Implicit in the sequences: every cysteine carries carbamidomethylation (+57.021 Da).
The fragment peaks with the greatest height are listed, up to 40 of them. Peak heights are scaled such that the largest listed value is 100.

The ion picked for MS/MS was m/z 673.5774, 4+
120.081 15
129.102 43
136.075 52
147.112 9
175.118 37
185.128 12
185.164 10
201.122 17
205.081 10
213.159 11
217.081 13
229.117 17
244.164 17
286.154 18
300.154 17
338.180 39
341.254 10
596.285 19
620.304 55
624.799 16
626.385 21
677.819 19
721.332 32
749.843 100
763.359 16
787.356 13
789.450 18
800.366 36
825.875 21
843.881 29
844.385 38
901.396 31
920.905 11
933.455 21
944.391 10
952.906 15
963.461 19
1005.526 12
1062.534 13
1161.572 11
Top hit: KVIVEGYTDSTGSDSYNQSLSERR
Probability: 90%
Mods: none
Elemental formula: C112H179N33O44
Calculated mass: 2690.2784 Da
Intensity explained: 60%
Backbone bonds with an ion: 11 of 23
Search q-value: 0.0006
Neutral mass: 2690.280 Da
Order taken from the database: K1-I3, V4-G6, S15-R23
Marked peaks:
120.081 15 ?
129.102 43 ?
136.075 52 Imm-Y
147.112 9 ?
175.118 37 y1
185.128 12 ?
185.164 10 internal-VI-CO
201.122 17 internal-SL
205.081 10 ?
213.159 11 internal-VI
217.081 13 internal-TD
229.117 17 internal-VE
244.164 17 ?
286.154 18 ?
300.154 17 ?
338.180 39 ?
341.254 10 b3
596.285 19 ?
620.304 55 y10 2+
624.799 16 ?
626.385 21 b6
677.819 19 y11 2+
721.332 32 y12 2+
749.843 100 y13 2+
763.359 16 ?
787.356 13 ?
789.450 18 b7
800.366 36 y14 2+
825.875 21 ?
843.881 29 y15 2+
844.385 38 y15 2+ iso1
901.396 31 y16 2+
920.905 11 ?
933.455 21 ?
944.391 10 ?
952.906 15 ?
963.461 19 ?
1005.526 12 b9
1062.534 13 ?
1161.572 11 ?

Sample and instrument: Proteins were digested with trypsin. Analysis was carried out on Q Exactive HF.